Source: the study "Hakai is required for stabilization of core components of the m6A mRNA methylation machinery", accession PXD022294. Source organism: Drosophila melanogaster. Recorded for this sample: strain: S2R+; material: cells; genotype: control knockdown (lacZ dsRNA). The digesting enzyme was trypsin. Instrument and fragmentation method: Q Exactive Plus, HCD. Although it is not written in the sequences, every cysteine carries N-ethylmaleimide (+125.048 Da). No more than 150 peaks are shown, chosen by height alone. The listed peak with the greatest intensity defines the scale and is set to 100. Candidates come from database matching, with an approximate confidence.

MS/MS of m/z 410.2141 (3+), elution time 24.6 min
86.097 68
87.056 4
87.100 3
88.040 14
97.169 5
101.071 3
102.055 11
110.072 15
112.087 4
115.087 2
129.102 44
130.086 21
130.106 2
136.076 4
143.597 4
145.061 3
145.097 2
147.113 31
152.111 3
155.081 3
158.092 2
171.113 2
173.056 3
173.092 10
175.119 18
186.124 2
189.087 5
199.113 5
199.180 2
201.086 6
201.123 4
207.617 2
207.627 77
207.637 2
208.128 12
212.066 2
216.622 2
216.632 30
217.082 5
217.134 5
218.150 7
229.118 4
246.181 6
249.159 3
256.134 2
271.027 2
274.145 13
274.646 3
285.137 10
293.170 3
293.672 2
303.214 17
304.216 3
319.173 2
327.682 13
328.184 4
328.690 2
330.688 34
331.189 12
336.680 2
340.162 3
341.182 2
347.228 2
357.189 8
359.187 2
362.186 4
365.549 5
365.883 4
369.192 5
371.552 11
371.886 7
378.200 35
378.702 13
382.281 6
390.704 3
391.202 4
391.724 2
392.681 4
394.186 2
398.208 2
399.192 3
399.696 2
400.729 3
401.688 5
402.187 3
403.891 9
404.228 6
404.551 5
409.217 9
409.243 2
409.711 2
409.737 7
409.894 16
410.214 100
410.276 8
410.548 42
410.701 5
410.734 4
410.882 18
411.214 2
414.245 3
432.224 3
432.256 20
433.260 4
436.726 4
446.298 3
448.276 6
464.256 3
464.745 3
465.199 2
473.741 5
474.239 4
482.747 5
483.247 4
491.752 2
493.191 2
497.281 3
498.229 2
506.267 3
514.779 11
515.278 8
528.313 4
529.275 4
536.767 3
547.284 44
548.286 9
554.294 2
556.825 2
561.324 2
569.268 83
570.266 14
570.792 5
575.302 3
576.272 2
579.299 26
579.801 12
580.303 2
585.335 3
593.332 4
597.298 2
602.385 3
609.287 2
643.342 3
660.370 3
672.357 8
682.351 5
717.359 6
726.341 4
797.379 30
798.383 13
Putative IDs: {"AERPDIDEKR": "very high, 99%"}
Mods: none | Elemental formula: C50H85N17O19 | Theoretical neutral mass: 1227.6208 Da | Mass error: -0.2 ppm | Bonds covered: 8 of 9 | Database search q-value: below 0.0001 | Source protein: Dynein heavy chain, cytoplasmic (Dhc64C, P37276) | Residues: 3705-3714 | Taxon: Drosophila melanogaster | Neutral mass: 1227.620 Da | Order not shown by the fragments: P4-D5
Explained peaks: immonium L/I 86.097, immonium L/I isotope 87.100, immonium D 88.040, immonium E 102.055, immonium R-NH3 112.087, y2-NH3^2+ 143.597, y2^2+ 152.111, y1-NH3 158.092, a2 173.092, y1 175.119, b2 201.086, int DI-CO 201.123, y3-H2O^2+ 207.627, y3-H2O^2+ isotope 208.128, y3^2+ 216.632, y3^2+ isotope 217.134, int DI 229.118, y4^2+ 274.145, y4^2+ isotope 274.646, b5^2+ 285.137, y2 303.214, y2 isotope 304.216, y5^2+ 330.688, y5^2+ isotope 331.189, b3-NH3 340.162, b3 357.189, b7^2+ 399.192, b7^2+ isotope 399.696, precursor^3+ 410.214, precursor^3+ isotope 410.548, precursor^3+ 2nd isotope 410.882, precursor^3+ 3rd isotope 411.214, y3-H2O 414.245, y3 432.256, y3 isotope 433.260, y7^2+ 436.726, int ERPD 498.229, y8-NH3^2+ 506.267, y8^2+ 514.779, y8^2+ isotope 515.278, y4-H2O 529.275, y4 547.284, y4 isotope 548.286, b5 569.268, b5 isotope 570.266, y9-NH3^2+ 570.792, y9^2+ 579.299, y9^2+ isotope 579.801, y9^2+ 2nd isotope 580.303, y5-NH3 643.342, y5 660.370, b6 682.351, b7 797.379, b7 isotope 798.383